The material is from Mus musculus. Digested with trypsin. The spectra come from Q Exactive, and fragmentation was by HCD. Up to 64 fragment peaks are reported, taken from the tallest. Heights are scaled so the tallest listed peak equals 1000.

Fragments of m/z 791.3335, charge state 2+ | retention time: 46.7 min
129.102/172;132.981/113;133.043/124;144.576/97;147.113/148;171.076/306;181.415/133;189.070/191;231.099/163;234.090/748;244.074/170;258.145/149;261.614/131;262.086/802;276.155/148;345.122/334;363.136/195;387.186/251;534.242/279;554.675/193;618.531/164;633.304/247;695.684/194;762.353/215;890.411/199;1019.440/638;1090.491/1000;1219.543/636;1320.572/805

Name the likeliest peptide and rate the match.
C(cam)TTEAEQEVEEEK
Confidence: 99%
Alternative assignments: n/a

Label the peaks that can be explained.
y1-H2O = 129.10; a1 = 133.04; y1 = 147.11; internal-TE = 231.10; a2 = 234.09; b2-H2O = 244.07; y2-H2O = 258.15; b2 = 262.09; y2 = 276.16; b3-H2O = 345.12; b3 = 363.14; y3-H2O = 387.19; y4 = 534.24; y5 = 633.30; y6 = 762.35; y7 = 890.41; y8 = 1019.44; y9 = 1090.49; y10 = 1219.54; y11 = 1320.57

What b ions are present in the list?
b2 and b3.